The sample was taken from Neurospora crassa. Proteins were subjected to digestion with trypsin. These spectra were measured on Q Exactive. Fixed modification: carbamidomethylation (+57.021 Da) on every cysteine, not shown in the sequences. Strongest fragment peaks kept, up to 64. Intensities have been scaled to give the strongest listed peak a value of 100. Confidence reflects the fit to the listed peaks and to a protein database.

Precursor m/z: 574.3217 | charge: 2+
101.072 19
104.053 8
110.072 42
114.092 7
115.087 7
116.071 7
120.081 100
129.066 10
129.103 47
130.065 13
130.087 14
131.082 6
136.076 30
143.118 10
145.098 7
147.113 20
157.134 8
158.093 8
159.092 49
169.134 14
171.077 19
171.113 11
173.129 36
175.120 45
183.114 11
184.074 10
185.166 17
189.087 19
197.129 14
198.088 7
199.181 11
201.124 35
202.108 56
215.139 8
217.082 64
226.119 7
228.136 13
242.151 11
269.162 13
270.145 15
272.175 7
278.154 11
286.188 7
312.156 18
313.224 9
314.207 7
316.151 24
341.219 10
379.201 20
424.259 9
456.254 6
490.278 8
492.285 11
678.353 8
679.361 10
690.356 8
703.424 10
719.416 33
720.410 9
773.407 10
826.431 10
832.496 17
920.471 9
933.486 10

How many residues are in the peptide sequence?
The peptide is 11 residues long.

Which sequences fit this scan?
TDVLGAVLTMK [firm, 99%]

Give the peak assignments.
104.053 = Imm-M, 129.103 = y1-H2O, 130.087 = y1-NH3, 147.113 = y1, 189.087 = a2, 217.082 = b2, 228.136 = internal GAV, 242.151 = internal LGA, 278.154 = y2, 314.207 = internal VLT, 316.151 = b3, 341.219 = internal VLGA, 379.201 = y3, 492.285 = y4, 719.416 = y7, 832.496 = y8

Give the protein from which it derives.
RNA helicase (NCU09254, Q7SF56), residues 565 to 575.